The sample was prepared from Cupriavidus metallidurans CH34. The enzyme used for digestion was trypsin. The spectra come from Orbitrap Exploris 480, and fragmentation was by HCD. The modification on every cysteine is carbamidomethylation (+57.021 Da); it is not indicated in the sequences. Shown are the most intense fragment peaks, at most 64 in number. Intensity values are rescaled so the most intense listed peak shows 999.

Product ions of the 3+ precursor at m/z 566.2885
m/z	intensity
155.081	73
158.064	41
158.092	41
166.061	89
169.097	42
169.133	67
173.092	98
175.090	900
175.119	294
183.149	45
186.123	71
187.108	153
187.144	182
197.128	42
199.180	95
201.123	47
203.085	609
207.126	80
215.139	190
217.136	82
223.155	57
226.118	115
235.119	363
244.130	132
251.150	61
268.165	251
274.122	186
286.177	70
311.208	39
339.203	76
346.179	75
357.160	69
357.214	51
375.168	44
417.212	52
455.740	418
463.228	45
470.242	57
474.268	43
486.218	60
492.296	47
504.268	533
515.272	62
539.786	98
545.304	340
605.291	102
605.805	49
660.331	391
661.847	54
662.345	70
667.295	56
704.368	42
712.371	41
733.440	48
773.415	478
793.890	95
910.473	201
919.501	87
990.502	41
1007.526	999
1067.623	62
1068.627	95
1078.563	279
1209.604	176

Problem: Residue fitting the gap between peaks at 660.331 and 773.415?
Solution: Delta = 113.084; match: leucine or isoleucine (L/I) (residue mass 113.084).

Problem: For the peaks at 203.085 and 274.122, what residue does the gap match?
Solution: The gap is 71.037, which matches alanine (A), residue mass 71.037.

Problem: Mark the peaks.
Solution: y1+ +R 175.119 | y4+ +AVE 474.268 | y5+ +A 545.304 | y6+ +D 660.331 | y7+ +I 773.415 | y8+ +H 910.473 | y8++ 455.740 | y9+ +P 1007.526 | y9++ 504.268 | y10+ +A 1078.563 | y10++ 539.786 | y11+ +M 1209.604 | y12++ +L 661.847 | y13++ +T 712.371 | b2+ +MA 203.085 | b3+ +A 274.122 | b4+ +T 375.168 | y1-NH3+ 158.092 | y9-NH3+ 990.502 | b4-H2O+ 357.160 | b5-H2O+ 470.242 | a2+ 175.090 | internal-AT-H2O 155.081 | internal-AP 169.097 | internal-AT 173.092 | internal-TL-CO 187.144 | internal-TL-H2O 197.128 | internal-PH-CO 207.126 | internal-TL 215.139 | internal-HI-CO 223.155 | internal-AAT-H2O 226.118 | internal-PH 235.119 | internal-AAT 244.130 | internal-HI 251.150 | internal-ATL-H2O 268.165 | internal-ATL 286.177 | internal-TLM 346.179 | internal-AATL 357.214 | internal-PHID 463.228 | y12++ 13C 662.345

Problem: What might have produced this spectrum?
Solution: MAATLMAPHIDAAVER - 99%